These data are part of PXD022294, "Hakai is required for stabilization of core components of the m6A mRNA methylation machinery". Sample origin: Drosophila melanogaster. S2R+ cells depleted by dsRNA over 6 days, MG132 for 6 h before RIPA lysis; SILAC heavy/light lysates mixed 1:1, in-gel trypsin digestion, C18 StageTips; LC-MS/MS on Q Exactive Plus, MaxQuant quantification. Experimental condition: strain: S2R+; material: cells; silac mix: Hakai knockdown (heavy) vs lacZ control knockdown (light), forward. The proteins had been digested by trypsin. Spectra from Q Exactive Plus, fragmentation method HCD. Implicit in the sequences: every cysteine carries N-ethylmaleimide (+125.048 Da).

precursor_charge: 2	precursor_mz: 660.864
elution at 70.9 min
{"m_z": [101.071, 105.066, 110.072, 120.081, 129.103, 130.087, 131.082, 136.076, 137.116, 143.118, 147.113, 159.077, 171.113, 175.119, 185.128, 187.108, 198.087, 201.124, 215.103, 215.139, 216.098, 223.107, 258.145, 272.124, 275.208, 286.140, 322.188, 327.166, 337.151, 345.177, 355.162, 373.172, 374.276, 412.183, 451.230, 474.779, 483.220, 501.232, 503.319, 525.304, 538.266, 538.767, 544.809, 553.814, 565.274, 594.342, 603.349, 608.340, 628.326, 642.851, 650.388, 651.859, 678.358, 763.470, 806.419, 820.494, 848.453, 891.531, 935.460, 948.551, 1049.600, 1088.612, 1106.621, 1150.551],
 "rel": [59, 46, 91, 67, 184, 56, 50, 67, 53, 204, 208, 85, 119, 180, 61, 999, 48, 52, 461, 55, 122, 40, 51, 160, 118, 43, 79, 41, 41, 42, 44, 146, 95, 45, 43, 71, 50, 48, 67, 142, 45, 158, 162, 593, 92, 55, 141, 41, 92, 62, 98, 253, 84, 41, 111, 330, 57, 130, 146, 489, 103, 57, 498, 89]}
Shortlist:
  DVGTGAGLFEVKK	99%
Modifications: none
Elemental formula: C59H97N15O19
Theoretical neutral mass: 1319.7085 Da
Source protein: T-complex protein 1 subunit gamma (CCT3, P48605)
Precursor neutral mass: 1319.713 Da
Stretches of unproven order: none
Peak annotations: 187.108 a(2); 553.814 y(11)^2+; 1106.621 y(11); 948.551 y(9); 215.103 b(2); 820.494 y(7); 651.859 precursor-H2O^2+; 147.113 y(1); 143.118 internal GL-CO; 129.103 y(1)-H2O; 544.809 y(11)-H2O^2+; 272.124 b(3); 373.172 b(4); 525.304 y(10)^2+; 603.349 y(12)^2+; 891.531 y(8); 216.098 internal GTG; 171.113 internal GL; 275.208 y(2); 1049.600 y(10); 650.388 y(5); 374.276 y(3); 159.077 internal GT; 474.779 y(9)^2+; 503.319 y(4); 120.081 F immonium; 1088.612 y(11)-H2O; 130.087 y(1)-NH3; 594.342 y(12)-H2O^2+; 258.145 internal VGT; 131.082 internal GT-CO; 483.220 b(6)-H2O; 501.232 b(6); 198.087 internal GTG-H2O; 412.183 b(5)-H2O; 355.162 b(4)-H2O; 345.177 a(4); 763.470 y(6)